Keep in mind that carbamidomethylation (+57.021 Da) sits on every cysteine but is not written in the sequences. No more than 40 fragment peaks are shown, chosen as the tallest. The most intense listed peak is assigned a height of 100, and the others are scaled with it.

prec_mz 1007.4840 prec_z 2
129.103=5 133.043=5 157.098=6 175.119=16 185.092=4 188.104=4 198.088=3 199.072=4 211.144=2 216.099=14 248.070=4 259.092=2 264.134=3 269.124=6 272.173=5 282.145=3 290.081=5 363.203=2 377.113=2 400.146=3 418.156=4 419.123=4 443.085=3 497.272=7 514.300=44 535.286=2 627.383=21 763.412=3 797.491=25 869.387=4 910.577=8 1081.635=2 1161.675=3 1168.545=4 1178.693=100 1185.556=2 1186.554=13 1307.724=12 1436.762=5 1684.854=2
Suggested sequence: NTDSCEEPGNIGILPLER
ID confidence: 0.99
Mods: only the fixed ones | Molecular formula: C83H136N24O32S | Error: +3.0 ppm | Share of listed intensity explained: 82% | Bonds covered: 10 of 17 | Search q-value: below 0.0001 | Source protein: beta-N-acetylhexosaminidase (FUT82_07365, A0A0B7GSA8)
What each peak is: y1 +R = 175.12, y4 +PLE = 514.30, y5 +L = 627.38, y7 +GI = 797.49, y8 +I = 910.58, y10 +GN = 1081.64, y11 +P = 1178.69, y12 +E = 1307.72, b2 +NT = 216.10, b4 +DS = 418.16, y4-NH3 = 497.27, y11-NH3 = 1161.68, b2-H2O = 198.09, b2-NH3 = 199.07, b4-H2O = 400.15, a2 = 188.10, int. LP = 211.14, int. SC = 248.07, int. EE = 259.09, int. PGN = 269.12, int. CE = 290.08, int. SCE = 377.11, int. CEE = 419.12, imm. C(cam) = 133.04

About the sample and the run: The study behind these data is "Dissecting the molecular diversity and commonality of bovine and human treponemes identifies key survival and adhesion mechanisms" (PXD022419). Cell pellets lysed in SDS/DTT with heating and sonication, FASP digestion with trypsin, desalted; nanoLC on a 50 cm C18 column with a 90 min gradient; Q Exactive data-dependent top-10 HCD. Conditions of this sample: material: cell pellet. The peptides come from proteins digested with trypsin. The mass spectrometer was Q Exactive.